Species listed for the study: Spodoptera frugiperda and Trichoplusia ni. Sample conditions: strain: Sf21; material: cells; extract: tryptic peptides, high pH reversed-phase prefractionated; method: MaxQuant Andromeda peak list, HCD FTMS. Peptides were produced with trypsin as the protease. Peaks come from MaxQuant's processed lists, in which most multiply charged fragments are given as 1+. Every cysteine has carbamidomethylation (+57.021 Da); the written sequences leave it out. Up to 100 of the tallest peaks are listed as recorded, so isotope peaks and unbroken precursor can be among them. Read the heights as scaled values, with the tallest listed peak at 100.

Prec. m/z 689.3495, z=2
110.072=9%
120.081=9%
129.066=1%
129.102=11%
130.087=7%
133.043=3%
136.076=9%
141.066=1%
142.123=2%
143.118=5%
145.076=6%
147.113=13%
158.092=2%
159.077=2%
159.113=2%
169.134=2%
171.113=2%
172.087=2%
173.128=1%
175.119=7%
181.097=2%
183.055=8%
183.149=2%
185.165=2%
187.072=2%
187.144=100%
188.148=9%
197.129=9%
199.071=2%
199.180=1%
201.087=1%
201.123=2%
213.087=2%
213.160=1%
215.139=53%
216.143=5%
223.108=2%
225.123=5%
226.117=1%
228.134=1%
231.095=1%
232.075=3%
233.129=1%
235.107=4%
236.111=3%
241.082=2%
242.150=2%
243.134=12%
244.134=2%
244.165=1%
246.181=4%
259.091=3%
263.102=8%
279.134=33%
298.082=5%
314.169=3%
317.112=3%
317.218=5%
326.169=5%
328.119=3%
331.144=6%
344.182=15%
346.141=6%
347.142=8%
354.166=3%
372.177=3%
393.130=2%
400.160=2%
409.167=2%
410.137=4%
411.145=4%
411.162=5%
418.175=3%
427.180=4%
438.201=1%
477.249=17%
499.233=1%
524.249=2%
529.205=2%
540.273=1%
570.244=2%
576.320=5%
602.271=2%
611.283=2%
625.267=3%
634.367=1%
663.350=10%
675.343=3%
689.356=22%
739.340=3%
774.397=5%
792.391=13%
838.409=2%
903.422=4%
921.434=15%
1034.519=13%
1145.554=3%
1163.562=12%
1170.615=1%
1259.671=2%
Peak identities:
y1 +K 147.113
y2 +V 246.181
y3 +A 317.218
y4 +C 477.249
y5 +V 576.320
y6 +S 663.350
y7 +E 792.391
y8 +E 921.434
y9 +L 1034.519
y10 +E 1163.562
b2 +TL 215.139
b3 +E 344.182
y1-H2O 129.102
y1-NH3 130.087
y8-H2O 903.422
y10-H2O 1145.554
b2-H2O 197.129
b3-H2O 326.169
a2 187.144
AV-CO internal 143.118
AV internal 171.113
LE-H2O internal 225.123
EE-CO internal 231.095
CA internal 232.075
EE-H2O internal 241.082
LE internal 243.134
EE internal 259.091
VCA internal 331.144
ELE-H2O internal 354.166
ELE internal 372.177
SVCA internal 418.175
Imm-C(cam) 133.043
a2 M+1 188.148
b2 M+1 216.143
Leading candidate: TLELEESVCAVK 0.99
Modifications: only the fixed ones; Formula: C58H100N14O22S; Matched intensity: 61%; Backbone bonds with an ion: 10 of 11; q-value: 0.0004; Neutral mass: 1376.684 Da